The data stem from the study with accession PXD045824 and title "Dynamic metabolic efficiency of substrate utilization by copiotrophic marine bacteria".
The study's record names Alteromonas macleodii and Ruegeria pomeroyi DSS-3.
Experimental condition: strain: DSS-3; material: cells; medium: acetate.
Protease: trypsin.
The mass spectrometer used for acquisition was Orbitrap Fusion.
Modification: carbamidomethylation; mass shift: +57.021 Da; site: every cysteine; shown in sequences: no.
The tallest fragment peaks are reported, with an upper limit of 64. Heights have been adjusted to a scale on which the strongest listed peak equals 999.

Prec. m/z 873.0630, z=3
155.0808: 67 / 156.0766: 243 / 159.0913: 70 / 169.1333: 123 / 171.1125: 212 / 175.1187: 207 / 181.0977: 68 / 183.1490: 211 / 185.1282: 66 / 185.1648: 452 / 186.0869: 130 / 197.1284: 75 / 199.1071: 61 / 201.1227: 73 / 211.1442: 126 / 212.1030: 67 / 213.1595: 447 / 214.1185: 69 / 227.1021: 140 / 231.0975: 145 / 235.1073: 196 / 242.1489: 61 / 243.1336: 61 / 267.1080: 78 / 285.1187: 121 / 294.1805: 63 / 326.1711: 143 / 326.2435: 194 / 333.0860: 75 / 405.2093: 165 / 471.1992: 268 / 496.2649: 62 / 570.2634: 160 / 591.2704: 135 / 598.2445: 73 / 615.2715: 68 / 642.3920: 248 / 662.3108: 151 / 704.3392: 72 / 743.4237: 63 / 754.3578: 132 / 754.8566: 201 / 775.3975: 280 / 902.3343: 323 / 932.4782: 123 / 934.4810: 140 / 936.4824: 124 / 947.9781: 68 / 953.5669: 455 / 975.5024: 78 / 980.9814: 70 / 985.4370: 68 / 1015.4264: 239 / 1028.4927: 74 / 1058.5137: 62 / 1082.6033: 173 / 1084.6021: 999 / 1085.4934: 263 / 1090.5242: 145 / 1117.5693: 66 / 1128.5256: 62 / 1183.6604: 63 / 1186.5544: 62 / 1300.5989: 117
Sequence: TENGVNPLCFGQTALLGCDVWEH (very strong, 99%)
Mods: only the fixed ones
Molecular formula: C113H169N31O37S2
Monoisotopic mass: 2616.1737 Da
Bonds covered: 11 of 22
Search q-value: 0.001
Protein: Superoxide dismutase (sodB, Q5LQZ2)
Protein positions: 146-168
Organism: Ruegeria pomeroyi
Observed mass: 2616.167 Da
Residues whose order the peaks leave open: T1-E2, N3-N6, P7-C9, F10-Q12, T13-A14, G17-D19
Assignments: 156.0766 y1, 285.1187 y2, 471.1992 y3, 570.2634 y4, 902.3343 y7, 1015.4264 y8, 1128.5256 y9, 1300.5989 y11, 231.0975 b2, 615.2715 b6, 985.4370 b9, 267.1080 y2-H2O, 591.2704 y10-H2O++, 598.2445 b6-NH3, 333.0860 int(GCD), 159.0913 immonium W